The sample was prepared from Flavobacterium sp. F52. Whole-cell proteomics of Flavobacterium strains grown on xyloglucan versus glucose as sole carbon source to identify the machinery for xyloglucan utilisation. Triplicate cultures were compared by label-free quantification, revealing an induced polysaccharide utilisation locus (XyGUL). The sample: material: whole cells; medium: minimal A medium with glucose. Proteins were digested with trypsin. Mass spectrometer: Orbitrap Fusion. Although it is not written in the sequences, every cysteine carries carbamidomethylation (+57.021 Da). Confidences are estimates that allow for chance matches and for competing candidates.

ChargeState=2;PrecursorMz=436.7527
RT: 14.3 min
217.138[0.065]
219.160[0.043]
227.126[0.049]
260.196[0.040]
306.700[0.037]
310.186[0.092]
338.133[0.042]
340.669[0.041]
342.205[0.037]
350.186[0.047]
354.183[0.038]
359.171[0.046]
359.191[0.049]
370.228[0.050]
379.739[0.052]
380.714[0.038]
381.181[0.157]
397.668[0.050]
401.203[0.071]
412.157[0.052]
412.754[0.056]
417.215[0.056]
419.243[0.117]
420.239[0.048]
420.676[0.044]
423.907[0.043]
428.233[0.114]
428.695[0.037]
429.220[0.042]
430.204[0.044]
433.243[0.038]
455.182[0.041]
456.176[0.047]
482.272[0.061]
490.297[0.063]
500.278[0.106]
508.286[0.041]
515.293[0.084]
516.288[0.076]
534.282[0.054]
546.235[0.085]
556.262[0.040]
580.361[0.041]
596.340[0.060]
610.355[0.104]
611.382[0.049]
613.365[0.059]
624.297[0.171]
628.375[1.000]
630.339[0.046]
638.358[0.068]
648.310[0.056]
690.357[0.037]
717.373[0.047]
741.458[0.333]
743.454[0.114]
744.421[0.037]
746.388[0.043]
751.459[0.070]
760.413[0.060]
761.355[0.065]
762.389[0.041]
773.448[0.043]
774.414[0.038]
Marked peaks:
217.138  a2
359.191  y3
482.272  IRPD internal
515.293  y4
628.375  y5
741.458  y6
Leading candidate: MIIRPDK, 0.98
PTMs: none | Formula: C38H69N11O10S | Theoretical neutral mass: 871.4950 Da | Mass error: -4.7 ppm | Share of listed intensity explained: 32% | Bonds covered: 4 of 6 | Neutral mass: 871.491 Da